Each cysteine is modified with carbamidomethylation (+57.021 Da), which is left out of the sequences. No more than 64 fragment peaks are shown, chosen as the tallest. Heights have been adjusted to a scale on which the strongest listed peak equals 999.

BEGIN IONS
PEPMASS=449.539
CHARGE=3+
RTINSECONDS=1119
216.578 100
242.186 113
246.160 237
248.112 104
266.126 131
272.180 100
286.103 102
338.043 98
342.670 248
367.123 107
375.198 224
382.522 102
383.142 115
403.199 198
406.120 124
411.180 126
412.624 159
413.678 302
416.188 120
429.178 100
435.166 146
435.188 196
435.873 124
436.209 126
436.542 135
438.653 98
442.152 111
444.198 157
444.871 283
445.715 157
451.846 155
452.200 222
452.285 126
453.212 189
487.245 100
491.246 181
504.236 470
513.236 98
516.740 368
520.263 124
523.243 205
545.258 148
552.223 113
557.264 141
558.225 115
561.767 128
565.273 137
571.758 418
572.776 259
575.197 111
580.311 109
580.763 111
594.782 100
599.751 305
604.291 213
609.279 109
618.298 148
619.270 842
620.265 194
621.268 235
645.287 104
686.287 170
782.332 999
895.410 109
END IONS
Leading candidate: WQHIYDEEAR
Assignment confidence: near certain
PTMs: none | Elemental formula: C60H83N17O19 | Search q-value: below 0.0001 | Neutral mass: 1345.595 Da
Fragment assignments:
782.332 y(6)
619.270 y(5)
504.236 y(4)
571.758 y(9)-H2O²⁺
516.740 y(8)²⁺
413.678 b(6)-NH3²⁺
246.160 y(2)
375.198 y(3)
452.200 b(3)
580.763 y(9)²⁺
895.410 y(7)

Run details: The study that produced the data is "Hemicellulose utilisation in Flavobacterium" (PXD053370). Species of origin: Flavobacterium sp. F52. Experimental condition: strain: DSM2064 (UW101); material: whole cells; medium: minimal A medium with xyloglucan. Proteins were digested with trypsin. Recorded on Orbitrap Fusion.